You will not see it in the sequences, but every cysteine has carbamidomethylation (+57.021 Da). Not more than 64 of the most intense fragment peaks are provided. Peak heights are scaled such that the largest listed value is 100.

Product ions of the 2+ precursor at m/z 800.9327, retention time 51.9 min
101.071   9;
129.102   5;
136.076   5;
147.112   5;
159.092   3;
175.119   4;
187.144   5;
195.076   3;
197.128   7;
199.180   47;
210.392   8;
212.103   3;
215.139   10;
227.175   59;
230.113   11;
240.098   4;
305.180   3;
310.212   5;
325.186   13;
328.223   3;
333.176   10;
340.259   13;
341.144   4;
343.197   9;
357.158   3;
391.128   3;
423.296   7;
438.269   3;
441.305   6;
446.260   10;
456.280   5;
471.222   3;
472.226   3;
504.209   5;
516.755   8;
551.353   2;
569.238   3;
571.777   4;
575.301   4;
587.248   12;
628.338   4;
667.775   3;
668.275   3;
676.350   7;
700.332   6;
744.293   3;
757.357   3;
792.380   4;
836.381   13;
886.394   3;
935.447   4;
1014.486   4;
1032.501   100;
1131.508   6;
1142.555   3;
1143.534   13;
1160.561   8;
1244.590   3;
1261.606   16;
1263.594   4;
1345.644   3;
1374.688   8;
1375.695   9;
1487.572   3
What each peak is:
1032.501: y9
227.175: b2
199.180: a2
1261.606: y11
1143.534: y10-NH3
836.381: y7
340.259: b3
325.186: internal-QPV
587.248: internal-PVCTE
230.113: internal-TQ
215.139: internal-LT
333.176: y3
446.260: y4
343.197: internal-LTQ
101.071: imm. Q
1375.695: y12 M+1
1374.688: y12
516.755: y9++
1160.561: y10
423.296: b4-H2O
197.128: internal-PV
676.350: y6
700.332: internal-PVCTEI
441.305: b4
310.212: internal-ILT-H2O
187.144: internal-LT-CO
456.280: internal-ILTQ
129.102: y1-H2O
147.112: y1
504.209: internal-CTEI
1014.486: y9-H2O
571.777: y10-H2O++
935.447: y8
575.301: y5
357.158: internal-PVC
1244.590: y11-NH3
328.223: internal-ILT
1142.555: y10-H2O
212.103: internal-TQ-H2O
391.128: internal-CTE
551.353: b5-H2O
Leading candidate: IILTQPVCTEIGEK
P(correct): 99%
Modifications: only the fixed ones | Calculated monoisotopic mass: 1599.8542 Da | Matched intensity: 85% | Backbone bonds with an ion: 11 of 13 | Neutral mass: 1599.851 Da

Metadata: Derived from Actinia fragacea. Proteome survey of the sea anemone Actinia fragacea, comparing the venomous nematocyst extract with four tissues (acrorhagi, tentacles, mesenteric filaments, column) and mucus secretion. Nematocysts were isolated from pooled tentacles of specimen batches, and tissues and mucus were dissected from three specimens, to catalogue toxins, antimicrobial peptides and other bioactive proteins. Experimental condition: material: nematocysts; extract: SDT buffer protein extract, trypsin digest. Protein digestion was performed with trypsin. The instrument in this experiment was Q Exactive HF.